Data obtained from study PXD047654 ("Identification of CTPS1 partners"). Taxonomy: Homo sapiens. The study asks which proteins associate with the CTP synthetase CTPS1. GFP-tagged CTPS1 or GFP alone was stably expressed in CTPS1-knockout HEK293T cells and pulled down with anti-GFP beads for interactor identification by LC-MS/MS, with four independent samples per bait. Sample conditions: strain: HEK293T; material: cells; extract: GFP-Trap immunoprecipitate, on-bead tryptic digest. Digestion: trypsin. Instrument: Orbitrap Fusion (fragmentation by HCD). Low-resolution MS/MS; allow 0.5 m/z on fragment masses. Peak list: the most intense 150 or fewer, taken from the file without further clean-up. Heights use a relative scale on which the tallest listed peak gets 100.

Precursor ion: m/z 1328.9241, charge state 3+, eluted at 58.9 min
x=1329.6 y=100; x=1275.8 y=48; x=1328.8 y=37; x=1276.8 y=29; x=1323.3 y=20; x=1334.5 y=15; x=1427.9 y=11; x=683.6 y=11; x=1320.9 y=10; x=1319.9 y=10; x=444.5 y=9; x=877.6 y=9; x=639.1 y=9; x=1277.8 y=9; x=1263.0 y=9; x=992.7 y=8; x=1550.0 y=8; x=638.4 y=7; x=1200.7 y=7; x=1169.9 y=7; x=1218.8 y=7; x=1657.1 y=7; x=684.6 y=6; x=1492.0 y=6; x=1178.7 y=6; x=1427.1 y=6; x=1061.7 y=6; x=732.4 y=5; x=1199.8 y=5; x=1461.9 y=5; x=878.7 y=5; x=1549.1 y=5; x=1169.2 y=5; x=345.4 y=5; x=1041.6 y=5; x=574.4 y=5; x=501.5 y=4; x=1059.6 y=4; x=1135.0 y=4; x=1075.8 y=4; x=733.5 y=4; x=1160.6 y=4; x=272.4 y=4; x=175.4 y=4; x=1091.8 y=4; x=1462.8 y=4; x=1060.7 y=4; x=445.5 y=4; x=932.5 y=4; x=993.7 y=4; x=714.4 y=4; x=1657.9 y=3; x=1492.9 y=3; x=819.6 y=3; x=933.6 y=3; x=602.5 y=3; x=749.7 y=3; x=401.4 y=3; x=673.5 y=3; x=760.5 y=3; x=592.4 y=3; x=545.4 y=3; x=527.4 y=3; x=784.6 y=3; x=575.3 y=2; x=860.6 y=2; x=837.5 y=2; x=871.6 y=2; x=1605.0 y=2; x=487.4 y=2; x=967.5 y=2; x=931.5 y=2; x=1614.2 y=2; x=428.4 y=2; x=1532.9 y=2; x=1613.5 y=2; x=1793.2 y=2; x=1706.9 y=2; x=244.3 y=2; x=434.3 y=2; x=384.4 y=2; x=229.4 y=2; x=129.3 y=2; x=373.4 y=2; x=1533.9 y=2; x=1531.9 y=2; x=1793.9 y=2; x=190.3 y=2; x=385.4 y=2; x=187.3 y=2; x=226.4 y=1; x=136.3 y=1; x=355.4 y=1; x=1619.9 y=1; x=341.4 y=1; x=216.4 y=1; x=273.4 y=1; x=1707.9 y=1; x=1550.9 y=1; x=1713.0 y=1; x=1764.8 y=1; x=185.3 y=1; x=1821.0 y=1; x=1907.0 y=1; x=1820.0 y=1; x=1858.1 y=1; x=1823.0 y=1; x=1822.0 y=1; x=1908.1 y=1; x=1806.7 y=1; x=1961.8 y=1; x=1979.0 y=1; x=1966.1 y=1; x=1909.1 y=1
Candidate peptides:
1. GDVEGSQSQDEGEGSGESERGSGSQSSVPSVDQFTGVGIR | 99%
Mods: none
Mass error: +0.4 ppm
Share of listed intensity explained: 38%
Bond coverage: 20 of 39
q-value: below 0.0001
Protein: Structural maintenance of chromosomes protein 3 (SMC3, Q9UQE7)
Location: 1060-1099
Taxon: Homo sapiens
Precursor neutral mass: 3983.750 Da
Peak labels: y12 = 1275.8; y12 iso1 = 1276.8; prec-H2O^3 = 1323.3; y27^2 = 1334.5; y4 = 444.5; y8 = 877.6; y9 = 992.7; y12^2 = 638.4; y33^2 = 1657.1; y30^2 = 1492.0; y11 = 1178.7; y29^2 = 1427.1; y14 = 1461.9; y8 iso1 = 878.7; y23^2 = 1169.2; y3 = 345.4; y5 = 501.5; y1 = 175.4; y10 = 1091.8; y4 iso1 = 445.5; y9 iso1 = 993.7; y6 = 602.5; y7 = 749.7; b4 = 401.4; b7 = 673.5; b8 = 760.5; b6 = 545.4; y8-NH3 = 860.6; y32^2 = 1613.5; y36^2 = 1793.2; a3 = 244.3; y15-NH3 = 1531.9